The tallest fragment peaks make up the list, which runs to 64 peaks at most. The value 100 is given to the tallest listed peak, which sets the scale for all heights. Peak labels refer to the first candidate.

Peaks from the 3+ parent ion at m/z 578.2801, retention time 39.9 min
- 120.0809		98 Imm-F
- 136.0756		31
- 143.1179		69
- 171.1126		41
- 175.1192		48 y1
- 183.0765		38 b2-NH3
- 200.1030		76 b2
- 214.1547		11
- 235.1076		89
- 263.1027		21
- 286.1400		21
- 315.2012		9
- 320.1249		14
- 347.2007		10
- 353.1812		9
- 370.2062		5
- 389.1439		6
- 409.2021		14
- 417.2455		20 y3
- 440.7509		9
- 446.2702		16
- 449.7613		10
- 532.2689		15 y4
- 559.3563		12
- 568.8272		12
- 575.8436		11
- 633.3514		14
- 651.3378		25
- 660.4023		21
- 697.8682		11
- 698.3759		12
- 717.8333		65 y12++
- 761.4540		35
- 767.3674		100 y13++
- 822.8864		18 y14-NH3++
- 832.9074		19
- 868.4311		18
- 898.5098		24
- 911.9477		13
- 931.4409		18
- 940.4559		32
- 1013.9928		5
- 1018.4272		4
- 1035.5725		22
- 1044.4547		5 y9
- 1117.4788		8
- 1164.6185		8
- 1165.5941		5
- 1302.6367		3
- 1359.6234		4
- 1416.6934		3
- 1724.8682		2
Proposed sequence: AQVSFRNPEGDDLER - strong, 90%
Mods: none; Molecular formula: C72H113N23O27; From protein: MORC family CW-type zinc finger protein 4 (Morc4, Q8BMD7); Residues: 864-878; Protein's organism: Mus musculus; Neutral mass: 1731.818 Da; Order taken from the database: A1-Q2, S4-R6, N7-D11, L13-E14
Further peaks fit a co-eluting peptide: VADFGSATFDHEHHTTIVATR (4+, m/z 578.78): b2 171.1126, b3 286.1400, y3 347.2007, y4 446.2702, y5 559.3563, y6 660.4023, y7 761.4540, y8 898.5098, y9 1035.5725, y10 1164.6185, y12 1416.6934

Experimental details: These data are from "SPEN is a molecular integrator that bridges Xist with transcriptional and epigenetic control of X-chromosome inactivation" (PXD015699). The sample was prepared from Mus musculus. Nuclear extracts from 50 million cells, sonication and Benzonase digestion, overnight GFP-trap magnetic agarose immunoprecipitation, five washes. Sample conditions: material: nuclear extract; extract: GFP-trap immunoprecipitate. Proteolysis: trypsin. MS2 spectra: HCD, acquired on Q Exactive HF-X.